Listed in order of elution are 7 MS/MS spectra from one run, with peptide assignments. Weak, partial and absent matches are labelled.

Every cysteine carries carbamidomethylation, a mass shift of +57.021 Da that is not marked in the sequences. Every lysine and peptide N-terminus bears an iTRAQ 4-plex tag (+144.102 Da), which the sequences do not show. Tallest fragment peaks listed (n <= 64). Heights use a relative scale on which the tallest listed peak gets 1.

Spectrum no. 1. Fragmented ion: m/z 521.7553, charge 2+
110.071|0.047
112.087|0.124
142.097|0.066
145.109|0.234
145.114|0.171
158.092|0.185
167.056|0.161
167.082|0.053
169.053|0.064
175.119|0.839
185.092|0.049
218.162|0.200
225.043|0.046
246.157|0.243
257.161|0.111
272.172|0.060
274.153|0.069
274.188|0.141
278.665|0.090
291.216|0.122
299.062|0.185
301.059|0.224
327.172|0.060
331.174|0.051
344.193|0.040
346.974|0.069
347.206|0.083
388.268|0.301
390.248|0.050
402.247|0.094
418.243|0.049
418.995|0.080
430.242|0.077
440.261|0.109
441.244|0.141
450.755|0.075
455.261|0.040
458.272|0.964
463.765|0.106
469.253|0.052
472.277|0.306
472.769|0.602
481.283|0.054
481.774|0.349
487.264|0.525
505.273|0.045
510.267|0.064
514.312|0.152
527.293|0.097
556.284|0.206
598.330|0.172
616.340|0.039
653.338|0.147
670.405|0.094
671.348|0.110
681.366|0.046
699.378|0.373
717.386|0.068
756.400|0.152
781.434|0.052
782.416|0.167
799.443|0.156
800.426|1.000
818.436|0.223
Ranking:
  TTAS(ph)PSVR (prob. 0.98)
Explained intensity: 49%; Backbone bonds with an ion: 6 of 7
Identified fragments:
110.071|0.047 = unassigned
112.087|0.124 = imm. R-NH3
142.097|0.066 = unassigned
145.109|0.234 = cleaved tag
145.114|0.171 = unassigned
158.092|0.185 = y1-NH3+
167.056|0.161 = unassigned
167.082|0.053 = int PS-H2O
169.053|0.064 = unassigned
175.119|0.839 = y1+
185.092|0.049 = int PS
218.162|0.200 = a1+
225.043|0.046 = unassigned
246.157|0.243 = b1+
257.161|0.111 = y2-NH3+
272.172|0.060 = unassigned
274.153|0.069 = unassigned
274.188|0.141 = y2+
278.665|0.090 = unassigned
291.216|0.122 = unassigned
299.062|0.185 = unassigned
301.059|0.224 = unassigned
327.172|0.060 = unassigned
331.174|0.051 = unassigned
344.193|0.040 = y3-NH3+
346.974|0.069 = unassigned
347.206|0.083 = b2+
388.268|0.301 = unassigned
390.248|0.050 = a3+
402.247|0.094 = unassigned
418.243|0.049 = b3+
418.995|0.080 = unassigned
430.242|0.077 = unassigned
440.261|0.109 = y4-H2O+
441.244|0.141 = y4-NH3+
450.755|0.075 = unassigned
455.261|0.040 = unassigned
458.272|0.964 = y4+
463.765|0.106 = unassigned
469.253|0.052 = unassigned
472.277|0.306 = unassigned
472.769|0.602 = p-H3PO4++
481.283|0.054 = unassigned
481.774|0.349 = unassigned
487.264|0.525 = b4-H3PO4+
505.273|0.045 = unassigned
510.267|0.064 = unassigned
514.312|0.152 = unassigned
527.293|0.097 = y5-H3PO4+
556.284|0.206 = unassigned
598.330|0.172 = y6-H3PO4+
616.340|0.039 = unassigned
653.338|0.147 = unassigned
670.405|0.094 = unassigned
671.348|0.110 = b6-H3PO4+
681.366|0.046 = unassigned
699.378|0.373 = y7-H3PO4+
717.386|0.068 = unassigned
756.400|0.152 = unassigned
781.434|0.052 = unassigned
782.416|0.167 = unassigned
799.443|0.156 = unassigned
800.426|1.000 = unassigned
818.436|0.223 = unassigned

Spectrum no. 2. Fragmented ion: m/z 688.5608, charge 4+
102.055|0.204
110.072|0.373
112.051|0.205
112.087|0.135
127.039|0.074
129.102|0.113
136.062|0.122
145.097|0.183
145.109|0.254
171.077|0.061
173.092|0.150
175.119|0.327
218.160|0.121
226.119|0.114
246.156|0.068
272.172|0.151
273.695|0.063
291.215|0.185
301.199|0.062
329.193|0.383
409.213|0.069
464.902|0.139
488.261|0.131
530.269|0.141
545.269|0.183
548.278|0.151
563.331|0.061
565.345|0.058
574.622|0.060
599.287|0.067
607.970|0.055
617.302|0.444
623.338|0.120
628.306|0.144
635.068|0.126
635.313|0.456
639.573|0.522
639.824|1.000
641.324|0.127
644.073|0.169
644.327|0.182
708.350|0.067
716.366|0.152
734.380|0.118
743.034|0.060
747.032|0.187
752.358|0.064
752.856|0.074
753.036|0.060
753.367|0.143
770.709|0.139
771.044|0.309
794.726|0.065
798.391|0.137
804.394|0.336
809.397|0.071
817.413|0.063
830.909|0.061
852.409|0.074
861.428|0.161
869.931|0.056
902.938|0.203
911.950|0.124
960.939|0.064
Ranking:
  TASGSSVT(ph)SLEGTRSRSHT(ph)SEGPR (prob. 0.55)
  TASGSSVTSLEGTRS(ph)RSHT(ph)SEGPR (prob. 0.05)
  something else (prob. 0.40)
The site of the modification is ambiguous.
Identified fragments for the first candidate:
102.055|0.204 = imm. E
110.072|0.373 = imm. H
112.051|0.205 = unassigned
112.087|0.135 = imm. R-NH3
127.039|0.074 = unassigned
129.102|0.113 = unassigned
136.062|0.122 = unassigned
145.097|0.183 = unassigned
145.109|0.254 = cleaved tag
171.077|0.061 = unassigned
173.092|0.150 = unassigned
175.119|0.327 = y1+
218.160|0.121 = a1+
226.119|0.114 = unassigned
246.156|0.068 = b1+
272.172|0.151 = y2+
273.695|0.063 = unassigned
291.215|0.185 = unassigned
301.199|0.062 = unassigned
329.193|0.383 = y3+
409.213|0.069 = unassigned
464.902|0.139 = unassigned
488.261|0.131 = unassigned
530.269|0.141 = b5-H2O+
545.269|0.183 = y5+
548.278|0.151 = b5+
563.331|0.061 = unassigned
565.345|0.058 = unassigned
574.622|0.060 = unassigned
599.287|0.067 = unassigned
607.970|0.055 = unassigned
617.302|0.444 = b6-H2O+
623.338|0.120 = unassigned
628.306|0.144 = y6-H3PO4+
635.068|0.126 = unassigned
635.313|0.456 = b6+
639.573|0.522 = unassigned
639.824|1.000 = unassigned
641.324|0.127 = unassigned
644.073|0.169 = unassigned
644.327|0.182 = unassigned
708.350|0.067 = unassigned
716.366|0.152 = b7-H2O+
734.380|0.118 = b7+
743.034|0.060 = unassigned
747.032|0.187 = unassigned
752.358|0.064 = unassigned
752.856|0.074 = unassigned
753.036|0.060 = unassigned
753.367|0.143 = unassigned
770.709|0.139 = unassigned
771.044|0.309 = unassigned
794.726|0.065 = unassigned
798.391|0.137 = unassigned
804.394|0.336 = unassigned
809.397|0.071 = unassigned
817.413|0.063 = b8-H3PO4+
830.909|0.061 = unassigned
852.409|0.074 = unassigned
861.428|0.161 = unassigned
869.931|0.056 = y16-H3PO4++
902.938|0.203 = unassigned
911.950|0.124 = unassigned
960.939|0.064 = unassigned

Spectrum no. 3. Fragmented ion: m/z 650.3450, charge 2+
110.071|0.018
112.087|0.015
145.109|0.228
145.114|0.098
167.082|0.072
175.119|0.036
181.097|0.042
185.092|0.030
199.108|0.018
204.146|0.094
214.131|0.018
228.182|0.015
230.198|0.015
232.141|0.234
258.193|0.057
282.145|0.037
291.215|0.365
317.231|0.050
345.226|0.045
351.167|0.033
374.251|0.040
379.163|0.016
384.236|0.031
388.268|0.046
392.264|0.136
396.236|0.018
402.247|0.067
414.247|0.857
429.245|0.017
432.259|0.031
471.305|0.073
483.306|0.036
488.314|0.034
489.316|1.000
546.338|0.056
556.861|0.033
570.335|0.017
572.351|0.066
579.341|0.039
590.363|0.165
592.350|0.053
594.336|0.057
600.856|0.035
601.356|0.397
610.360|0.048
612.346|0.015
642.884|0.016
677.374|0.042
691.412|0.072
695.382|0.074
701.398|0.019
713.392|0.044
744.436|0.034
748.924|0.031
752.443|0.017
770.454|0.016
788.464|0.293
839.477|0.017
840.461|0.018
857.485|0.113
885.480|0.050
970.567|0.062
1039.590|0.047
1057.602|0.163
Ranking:
  SLS(ph)PTTPTK (prob. 0.99)
Explained intensity: 74%; Backbone bonds with an ion: 8 of 8
Identified fragments:
110.071|0.018 = unassigned
112.087|0.015 = unassigned
145.109|0.228 = cleaved tag
145.114|0.098 = unassigned
167.082|0.072 = unassigned
175.119|0.036 = unassigned
181.097|0.042 = int PT-H2O
185.092|0.030 = unassigned
199.108|0.018 = int PT
204.146|0.094 = a1+
214.131|0.018 = unassigned
228.182|0.015 = unassigned
230.198|0.015 = unassigned
232.141|0.234 = b1+
258.193|0.057 = unassigned
282.145|0.037 = unassigned
291.215|0.365 = y1+
317.231|0.050 = a2+
345.226|0.045 = b2+
351.167|0.033 = unassigned
374.251|0.040 = y2-H2O+
379.163|0.016 = unassigned
384.236|0.031 = unassigned
388.268|0.046 = unassigned
392.264|0.136 = y2+
396.236|0.018 = unassigned
402.247|0.067 = unassigned
414.247|0.857 = b3-H3PO4+
429.245|0.017 = y7-H3PO4++
432.259|0.031 = unassigned
471.305|0.073 = y3-H2O+
483.306|0.036 = unassigned
488.314|0.034 = unassigned
489.316|1.000 = y3+
546.338|0.056 = unassigned
556.861|0.033 = unassigned
570.335|0.017 = unassigned
572.351|0.066 = y4-H2O+
579.341|0.039 = unassigned
590.363|0.165 = y4+
592.350|0.053 = unassigned
594.336|0.057 = unassigned
600.856|0.035 = unassigned
601.356|0.397 = p-H3PO4++
610.360|0.048 = unassigned
612.346|0.015 = b5-H3PO4+
642.884|0.016 = unassigned
677.374|0.042 = unassigned
691.412|0.072 = y5+
695.382|0.074 = unassigned
701.398|0.019 = unassigned
713.392|0.044 = b6-H3PO4+
744.436|0.034 = unassigned
748.924|0.031 = unassigned
752.443|0.017 = unassigned
770.454|0.016 = y6-H2O+
788.464|0.293 = y6+
839.477|0.017 = unassigned
840.461|0.018 = unassigned
857.485|0.113 = y7-H3PO4+
885.480|0.050 = unassigned
970.567|0.062 = y8-H3PO4+
1039.590|0.047 = unassigned
1057.602|0.163 = unassigned

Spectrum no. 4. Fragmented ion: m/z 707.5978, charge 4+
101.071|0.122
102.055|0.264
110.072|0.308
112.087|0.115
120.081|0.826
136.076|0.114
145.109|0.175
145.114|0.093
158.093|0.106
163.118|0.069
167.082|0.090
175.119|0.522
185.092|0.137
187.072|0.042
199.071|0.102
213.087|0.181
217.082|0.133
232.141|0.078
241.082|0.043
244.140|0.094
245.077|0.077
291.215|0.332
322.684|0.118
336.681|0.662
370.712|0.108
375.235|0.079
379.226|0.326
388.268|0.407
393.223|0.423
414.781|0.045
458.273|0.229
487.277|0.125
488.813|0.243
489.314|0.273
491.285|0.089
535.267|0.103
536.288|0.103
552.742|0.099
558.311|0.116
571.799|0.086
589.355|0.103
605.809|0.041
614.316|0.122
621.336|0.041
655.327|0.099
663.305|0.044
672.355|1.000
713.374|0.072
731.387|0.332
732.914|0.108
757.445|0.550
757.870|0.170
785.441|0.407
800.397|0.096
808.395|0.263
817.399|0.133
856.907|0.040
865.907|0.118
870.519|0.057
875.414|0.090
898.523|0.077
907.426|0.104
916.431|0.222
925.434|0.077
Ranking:
  RADANLLTDTGTESS(ph)PRSPVCSLR (prob. 0.50)
  RADANLLTDTGTESSPRS(ph)PVCSLR (prob. 0.45)
  RADANLLTDTGTES(ph)SPRSPVCSLR (prob. 0.05)
The site of the modification is ambiguous.
Identified fragments for the first candidate:
101.071|0.122 = unassigned
102.055|0.264 = imm. E
110.072|0.308 = unassigned
112.087|0.115 = imm. R-NH3
120.081|0.826 = unassigned
136.076|0.114 = unassigned
145.109|0.175 = cleaved tag
145.114|0.093 = unassigned
158.093|0.106 = y1-NH3+
163.118|0.069 = unassigned
167.082|0.090 = int SP-H2O
175.119|0.522 = y1+
185.092|0.137 = int SP
187.072|0.042 = int AD
199.071|0.102 = int TD-H2O
213.087|0.181 = unassigned
217.082|0.133 = int TD
232.141|0.078 = unassigned
241.082|0.043 = unassigned
244.140|0.094 = b3++
245.077|0.077 = unassigned
291.215|0.332 = unassigned
322.684|0.118 = unassigned
336.681|0.662 = b5++
370.712|0.108 = unassigned
375.235|0.079 = y3+
379.226|0.326 = unassigned
388.268|0.407 = unassigned
393.223|0.423 = b6++
414.781|0.045 = unassigned
458.273|0.229 = unassigned
487.277|0.125 = b3+
488.813|0.243 = unassigned
489.314|0.273 = unassigned
491.285|0.089 = b8-H2O++
535.267|0.103 = y4+
536.288|0.103 = y9++
552.742|0.099 = unassigned
558.311|0.116 = b4+
571.799|0.086 = unassigned
589.355|0.103 = unassigned
605.809|0.041 = unassigned
614.316|0.122 = y11-H3PO4++
621.336|0.041 = unassigned
655.327|0.099 = b5-NH3+
663.305|0.044 = y11++
672.355|1.000 = b5+
713.374|0.072 = y6-H2O+
731.387|0.332 = y6+
732.914|0.108 = unassigned
757.445|0.550 = a6+
757.870|0.170 = y14-H3PO4++
785.441|0.407 = b6+
800.397|0.096 = unassigned
808.395|0.263 = y15-H3PO4++
817.399|0.133 = unassigned
856.907|0.040 = unassigned
865.907|0.118 = y16-H3PO4++
870.519|0.057 = unassigned
875.414|0.090 = unassigned
898.523|0.077 = b7+
907.426|0.104 = unassigned
916.431|0.222 = y17-H3PO4++
925.434|0.077 = unassigned

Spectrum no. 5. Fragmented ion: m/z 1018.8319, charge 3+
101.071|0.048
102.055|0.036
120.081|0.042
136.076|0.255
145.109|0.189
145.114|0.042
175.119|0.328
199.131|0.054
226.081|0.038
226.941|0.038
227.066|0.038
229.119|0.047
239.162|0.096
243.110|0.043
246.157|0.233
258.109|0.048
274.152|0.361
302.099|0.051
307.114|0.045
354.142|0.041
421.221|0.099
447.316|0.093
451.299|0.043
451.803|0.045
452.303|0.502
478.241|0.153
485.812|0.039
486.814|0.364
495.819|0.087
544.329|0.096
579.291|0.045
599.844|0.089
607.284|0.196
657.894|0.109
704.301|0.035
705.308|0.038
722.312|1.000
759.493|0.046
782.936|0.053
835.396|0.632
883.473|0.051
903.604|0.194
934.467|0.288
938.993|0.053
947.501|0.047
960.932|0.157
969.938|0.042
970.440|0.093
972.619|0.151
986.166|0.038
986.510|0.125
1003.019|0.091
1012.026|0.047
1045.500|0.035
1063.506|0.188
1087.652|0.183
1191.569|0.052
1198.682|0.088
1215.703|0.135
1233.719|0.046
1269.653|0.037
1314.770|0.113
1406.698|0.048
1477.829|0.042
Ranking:
  EFGEDLVEQNSSYVQDS(ph)PSKKR (prob. 0.99)
Explained intensity: 81%; Backbone bonds with an ion: 12 of 21
Identified fragments:
101.071|0.048 = imm. Q
102.055|0.036 = imm. E
120.081|0.042 = imm. F
136.076|0.255 = imm. Y
145.109|0.189 = cleaved tag
145.114|0.042 = unassigned
175.119|0.328 = y1+
199.131|0.054 = unassigned
226.081|0.038 = unassigned
226.941|0.038 = unassigned
227.066|0.038 = unassigned
229.119|0.047 = int DL
239.162|0.096 = unassigned
243.110|0.043 = int QN
246.157|0.233 = a1+
258.109|0.048 = int EQ
274.152|0.361 = b1+
302.099|0.051 = int GED
307.114|0.045 = unassigned
354.142|0.041 = unassigned
421.221|0.099 = b2+
447.316|0.093 = y2+
451.299|0.043 = unassigned
451.803|0.045 = unassigned
452.303|0.502 = y5++
478.241|0.153 = b3+
485.812|0.039 = unassigned
486.814|0.364 = y6-H3PO4++
495.819|0.087 = unassigned
544.329|0.096 = y7-H3PO4++
579.291|0.045 = a4+
599.844|0.089 = unassigned
607.284|0.196 = b4+
657.894|0.109 = y9-H3PO4++
704.301|0.035 = b5-H2O+
705.308|0.038 = unassigned
722.312|1.000 = b5+
759.493|0.046 = unassigned
782.936|0.053 = y11-H3PO4++
835.396|0.632 = b6+
883.473|0.051 = y13-H3PO4++
903.604|0.194 = y5+
934.467|0.288 = b7+
938.993|0.053 = unassigned
947.501|0.047 = y14-H3PO4++
960.932|0.157 = unassigned
969.938|0.042 = unassigned
970.440|0.093 = unassigned
972.619|0.151 = y6-H3PO4+
986.166|0.038 = p-H3PO4+++
986.510|0.125 = unassigned
1003.019|0.091 = unassigned
1012.026|0.047 = y15-H3PO4++
1045.500|0.035 = b8-H2O+
1063.506|0.188 = b8+
1087.652|0.183 = y7-H3PO4+
1191.569|0.052 = b9+
1198.682|0.088 = unassigned
1215.703|0.135 = y8-H3PO4+
1233.719|0.046 = unassigned
1269.653|0.037 = unassigned
1314.770|0.113 = y9-H3PO4+
1406.698|0.048 = unassigned
1477.829|0.042 = y10-H3PO4+

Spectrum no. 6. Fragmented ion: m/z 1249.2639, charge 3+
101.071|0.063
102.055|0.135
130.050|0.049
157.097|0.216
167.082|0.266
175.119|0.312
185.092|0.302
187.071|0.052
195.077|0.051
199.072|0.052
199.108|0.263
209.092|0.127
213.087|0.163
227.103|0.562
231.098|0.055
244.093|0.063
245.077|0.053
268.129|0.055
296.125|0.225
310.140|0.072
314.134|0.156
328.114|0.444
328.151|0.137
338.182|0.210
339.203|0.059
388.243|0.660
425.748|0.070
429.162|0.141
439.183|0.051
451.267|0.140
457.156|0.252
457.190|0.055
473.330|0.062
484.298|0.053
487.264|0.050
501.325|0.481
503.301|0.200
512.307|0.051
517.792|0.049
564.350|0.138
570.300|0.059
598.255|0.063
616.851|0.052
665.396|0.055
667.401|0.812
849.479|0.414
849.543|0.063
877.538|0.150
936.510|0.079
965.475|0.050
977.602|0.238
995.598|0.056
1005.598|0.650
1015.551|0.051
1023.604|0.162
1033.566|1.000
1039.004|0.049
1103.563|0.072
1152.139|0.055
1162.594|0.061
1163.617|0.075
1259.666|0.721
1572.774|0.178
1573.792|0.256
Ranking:
  SRIPS(ph)PLQPETEGTPDDEPSEPEPSPSTLIYR (prob. 0.95)
Explained intensity: 87%; Backbone bonds with an ion: 15 of 31
Identified fragments:
101.071|0.063 = imm. Q
102.055|0.135 = imm. E
130.050|0.049 = unassigned
157.097|0.216 = int PS-CO
167.082|0.266 = int PS-H2O
175.119|0.312 = y1+
185.092|0.302 = int PS
187.071|0.052 = int EG
195.077|0.051 = unassigned
199.072|0.052 = unassigned
199.108|0.263 = int TP
209.092|0.127 = int PE-H2O
213.087|0.163 = int PD
227.103|0.562 = int PE
231.098|0.055 = int ET
244.093|0.063 = unassigned
245.077|0.053 = int DE
268.129|0.055 = unassigned
296.125|0.225 = int TPD-H2O
310.140|0.072 = int PET-H2O
314.134|0.156 = int TPD
328.114|0.444 = int PDD
328.151|0.137 = int PET
338.182|0.210 = y2+
339.203|0.059 = int PLQ
388.243|0.660 = b2+
425.748|0.070 = unassigned
429.162|0.141 = int TPDD
439.183|0.051 = unassigned
451.267|0.140 = y3+
457.156|0.252 = int PDDE
457.190|0.055 = int PETE
473.330|0.062 = a3+
484.298|0.053 = b3-NH3+
487.264|0.050 = unassigned
501.325|0.481 = b3+
503.301|0.200 = b8-H3PO4++
512.307|0.051 = int PSTLI
517.792|0.049 = unassigned
564.350|0.138 = y4+
570.300|0.059 = unassigned
598.255|0.063 = unassigned
616.851|0.052 = unassigned
665.396|0.055 = y5+
667.401|0.812 = b5-H3PO4+
849.479|0.414 = y7+
849.543|0.063 = unassigned
877.538|0.150 = b7-H3PO4+
936.510|0.079 = y8+
965.475|0.050 = b16++
977.602|0.238 = unassigned
995.598|0.056 = unassigned
1005.598|0.650 = b8-H3PO4+
1015.551|0.051 = y9-H2O+
1023.604|0.162 = unassigned
1033.566|1.000 = y9+
1039.004|0.049 = unassigned
1103.563|0.072 = b8+
1152.139|0.055 = unassigned
1162.594|0.061 = y10+
1163.617|0.075 = unassigned
1259.666|0.721 = y11+
1572.774|0.178 = y14+
1573.792|0.256 = unassigned

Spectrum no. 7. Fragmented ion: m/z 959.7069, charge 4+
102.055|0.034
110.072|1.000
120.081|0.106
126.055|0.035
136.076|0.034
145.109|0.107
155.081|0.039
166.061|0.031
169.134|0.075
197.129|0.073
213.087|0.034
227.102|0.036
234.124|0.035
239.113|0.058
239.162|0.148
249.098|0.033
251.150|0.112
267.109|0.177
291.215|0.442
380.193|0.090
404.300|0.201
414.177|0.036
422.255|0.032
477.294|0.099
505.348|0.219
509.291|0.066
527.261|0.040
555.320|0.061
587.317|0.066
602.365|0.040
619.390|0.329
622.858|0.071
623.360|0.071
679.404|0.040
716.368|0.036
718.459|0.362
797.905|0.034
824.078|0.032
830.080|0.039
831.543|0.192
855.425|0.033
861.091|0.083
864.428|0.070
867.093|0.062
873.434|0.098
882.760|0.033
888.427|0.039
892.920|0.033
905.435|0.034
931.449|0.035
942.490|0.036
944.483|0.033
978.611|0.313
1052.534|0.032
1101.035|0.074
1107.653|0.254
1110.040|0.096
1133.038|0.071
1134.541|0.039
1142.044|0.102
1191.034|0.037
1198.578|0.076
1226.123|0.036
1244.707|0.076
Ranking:
  KM(ox)LS(ph)RDSS(ph)QEYTDSTGIDLHEFLVNTLK (prob. 0.15)
  KM(ox)LS(ph)RDS(ph)SQEYTDSTGIDLHEFLVNTLK (prob. 0.15)
  KM(ox)LS(ph)RDSSQEYTDS(ph)TGIDLHEFLVNTLK (prob. 0.15)
  KM(ox)LS(ph)RDSSQEY(ph)TDSTGIDLHEFLVNTLK (prob. 0.10)
  something else (prob. 0.45)
The site of the modification is ambiguous.
Identified fragments for the first candidate:
102.055|0.034 = imm. E
110.072|1.000 = imm. H
120.081|0.106 = imm. F
126.055|0.035 = unassigned
136.076|0.034 = imm. Y
145.109|0.107 = cleaved tag
155.081|0.039 = unassigned
166.061|0.031 = unassigned
169.134|0.075 = unassigned
197.129|0.073 = unassigned
213.087|0.034 = unassigned
227.102|0.036 = unassigned
234.124|0.035 = unassigned
239.113|0.058 = int HE-CO
239.162|0.148 = unassigned
249.098|0.033 = int HE-H2O
251.150|0.112 = int LH
267.109|0.177 = int HE
291.215|0.442 = y1+
380.193|0.090 = int LHE
404.300|0.201 = y2+
414.177|0.036 = int HEF
422.255|0.032 = unassigned
477.294|0.099 = unassigned
505.348|0.219 = y3+
509.291|0.066 = b6-H3PO4++
527.261|0.040 = int LHEF
555.320|0.061 = unassigned
587.317|0.066 = unassigned
602.365|0.040 = y4-NH3+
619.390|0.329 = y4+
622.858|0.071 = y9++
623.360|0.071 = y9++ 13C
679.404|0.040 = y10++
716.368|0.036 = unassigned
718.459|0.362 = y5+
797.905|0.034 = unassigned
824.078|0.032 = unassigned
830.080|0.039 = unassigned
831.543|0.192 = y6+
855.425|0.033 = unassigned
861.091|0.083 = unassigned
864.428|0.070 = unassigned
867.093|0.062 = unassigned
873.434|0.098 = unassigned
882.760|0.033 = unassigned
888.427|0.039 = unassigned
892.920|0.033 = unassigned
905.435|0.034 = unassigned
931.449|0.035 = unassigned
942.490|0.036 = unassigned
944.483|0.033 = unassigned
978.611|0.313 = y7+
1052.534|0.032 = unassigned
1101.035|0.074 = unassigned
1107.653|0.254 = y8+
1110.040|0.096 = unassigned
1133.038|0.071 = unassigned
1134.541|0.039 = unassigned
1142.044|0.102 = unassigned
1191.034|0.037 = b18-H3PO4++
1198.578|0.076 = unassigned
1226.123|0.036 = unassigned
1244.707|0.076 = y9+

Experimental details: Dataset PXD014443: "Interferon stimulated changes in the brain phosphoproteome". The sample is from Mus musculus. Sample conditions: material: primary astrocytes; extract: singly phosphorylated peptides; fraction: 2. Protease for the digest: trypsin. Acquisition was done on Q Exactive.